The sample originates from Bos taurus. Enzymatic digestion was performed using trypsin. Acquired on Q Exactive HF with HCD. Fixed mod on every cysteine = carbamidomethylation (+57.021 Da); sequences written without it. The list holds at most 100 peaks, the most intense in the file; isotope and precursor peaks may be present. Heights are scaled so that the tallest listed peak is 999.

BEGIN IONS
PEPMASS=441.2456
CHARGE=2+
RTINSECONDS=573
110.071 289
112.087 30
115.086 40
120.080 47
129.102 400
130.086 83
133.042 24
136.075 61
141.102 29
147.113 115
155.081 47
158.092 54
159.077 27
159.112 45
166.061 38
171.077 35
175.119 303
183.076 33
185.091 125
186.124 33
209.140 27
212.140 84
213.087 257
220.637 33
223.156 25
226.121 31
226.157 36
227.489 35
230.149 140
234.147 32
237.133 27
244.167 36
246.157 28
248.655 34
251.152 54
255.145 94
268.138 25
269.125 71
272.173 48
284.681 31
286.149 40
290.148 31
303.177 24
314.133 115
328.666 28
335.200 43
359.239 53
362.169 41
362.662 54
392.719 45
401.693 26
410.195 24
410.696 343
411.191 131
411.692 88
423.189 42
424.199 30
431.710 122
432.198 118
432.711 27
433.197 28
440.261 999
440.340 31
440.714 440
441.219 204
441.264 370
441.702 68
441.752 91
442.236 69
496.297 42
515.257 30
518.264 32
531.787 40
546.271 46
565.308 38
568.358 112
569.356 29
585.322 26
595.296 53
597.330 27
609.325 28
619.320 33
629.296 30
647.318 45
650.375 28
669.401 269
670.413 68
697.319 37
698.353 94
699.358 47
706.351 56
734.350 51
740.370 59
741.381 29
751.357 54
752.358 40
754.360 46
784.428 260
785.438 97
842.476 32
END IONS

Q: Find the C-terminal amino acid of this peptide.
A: Arginine, written R.

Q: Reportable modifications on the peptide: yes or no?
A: No modifications to list.

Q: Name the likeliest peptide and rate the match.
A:
1. PDTKPAPR [secure, 99%]

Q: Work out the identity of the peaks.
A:
Imm-R-NH3 112.09
y1-NH3 158.09
y1 175.12
a2 185.09
b2 213.09
y4²⁺ 220.64
y2-NH3 255.15
y2 272.17
y5²⁺ 284.68
b3 314.13
y6²⁺ 335.20
y7²⁺ 392.72
y5 568.36
y6 669.40
y7 784.43
y7 13C 785.44

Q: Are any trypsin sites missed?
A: None present.

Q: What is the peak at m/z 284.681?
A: That peak, m/z 284.681, is y5²⁺: the last 5 residues (KPAPR), charge 2+.

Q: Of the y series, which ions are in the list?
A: y1, y2, y4, y5, y6 and y7.